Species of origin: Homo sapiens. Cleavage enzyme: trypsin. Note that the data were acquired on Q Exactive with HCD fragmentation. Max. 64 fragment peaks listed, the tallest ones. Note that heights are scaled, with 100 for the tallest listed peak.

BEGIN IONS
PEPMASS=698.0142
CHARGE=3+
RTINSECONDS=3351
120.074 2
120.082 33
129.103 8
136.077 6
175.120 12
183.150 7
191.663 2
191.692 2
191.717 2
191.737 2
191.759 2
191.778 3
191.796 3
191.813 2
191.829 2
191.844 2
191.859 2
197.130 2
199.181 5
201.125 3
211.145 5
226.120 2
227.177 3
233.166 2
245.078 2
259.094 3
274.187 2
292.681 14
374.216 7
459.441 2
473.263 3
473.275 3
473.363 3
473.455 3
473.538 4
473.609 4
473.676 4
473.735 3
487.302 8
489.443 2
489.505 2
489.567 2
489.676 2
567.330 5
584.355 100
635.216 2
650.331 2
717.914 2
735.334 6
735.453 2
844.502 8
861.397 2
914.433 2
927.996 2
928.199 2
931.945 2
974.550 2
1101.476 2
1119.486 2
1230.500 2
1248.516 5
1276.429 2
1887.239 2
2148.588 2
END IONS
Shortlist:
- LLSSESEDEEEFIPLAQR [90%]
Modifications: none
Precursor error: +9.5 ppm
Intensity explained: 67%
Bonds covered: 8 of 17
Protein's organism: Homo sapiens
Measured neutral mass: 2091.021 Da
Residues the ladder does not order: S3-D8, F12-I13, A16-Q17
Fragment annotation: y1 175.120, y3 374.216, y4 487.302, y5 584.355, y5^2 292.681, y7 844.502, b2 227.177, b8 861.397, b10 1119.486, b11 1248.516, y5-NH3 567.330, b11-H2O 1230.500, a2 199.181, int. IP-CO 183.150, int. LS 201.125, int. IP 211.145, int. ED 245.078, int. EE 259.094, imm. F 120.082